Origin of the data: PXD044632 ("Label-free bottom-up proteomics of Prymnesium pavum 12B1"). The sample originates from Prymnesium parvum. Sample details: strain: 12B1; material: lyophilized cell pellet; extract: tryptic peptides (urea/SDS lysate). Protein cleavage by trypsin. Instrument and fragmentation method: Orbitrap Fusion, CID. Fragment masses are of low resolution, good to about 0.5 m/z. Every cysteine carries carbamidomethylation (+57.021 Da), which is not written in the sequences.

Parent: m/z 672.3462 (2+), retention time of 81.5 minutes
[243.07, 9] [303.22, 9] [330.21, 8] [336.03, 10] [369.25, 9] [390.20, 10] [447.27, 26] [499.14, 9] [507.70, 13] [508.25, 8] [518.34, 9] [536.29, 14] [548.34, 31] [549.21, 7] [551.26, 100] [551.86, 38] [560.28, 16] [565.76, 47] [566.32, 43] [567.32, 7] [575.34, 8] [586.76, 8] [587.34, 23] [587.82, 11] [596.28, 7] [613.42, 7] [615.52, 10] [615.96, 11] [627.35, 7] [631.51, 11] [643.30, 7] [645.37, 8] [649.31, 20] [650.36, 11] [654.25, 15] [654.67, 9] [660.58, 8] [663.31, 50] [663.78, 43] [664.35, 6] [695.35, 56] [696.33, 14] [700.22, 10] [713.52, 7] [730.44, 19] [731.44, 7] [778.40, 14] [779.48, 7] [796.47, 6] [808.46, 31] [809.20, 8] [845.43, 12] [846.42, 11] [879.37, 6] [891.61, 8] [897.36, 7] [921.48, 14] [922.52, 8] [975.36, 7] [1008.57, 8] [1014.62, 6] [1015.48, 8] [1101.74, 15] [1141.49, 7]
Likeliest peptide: TTGYLLFTGSQR
Match confidence: 99%
Not ruled out: none found
PTMs: none; Formula: C60H94N16O19; Calculated mass: 1342.6881 Da; Intensity explained: 35%; Cleavages seen: 7 of 11; Protein's organism: Prymnesium parvum; Measured neutral mass: 1342.678 Da
Matched peaks: 695.35 = y6, 663.31 = precursor-H2O++, 548.34 = y5, 808.46 = y7, 447.27 = y4, 649.31 = b6, 921.48 = y8, 696.33 = y6 13C, 536.29 = b5, 778.40 = b7-H2O, 390.20 = y3, 518.34 = b5-H2O, 303.22 = y2, 922.52 = y8 13C, 508.25 = a5, 549.21 = y5 13C, 897.36 = b8, 779.48 = b7-H2O 13C, 879.37 = b8-H2O, 796.47 = b7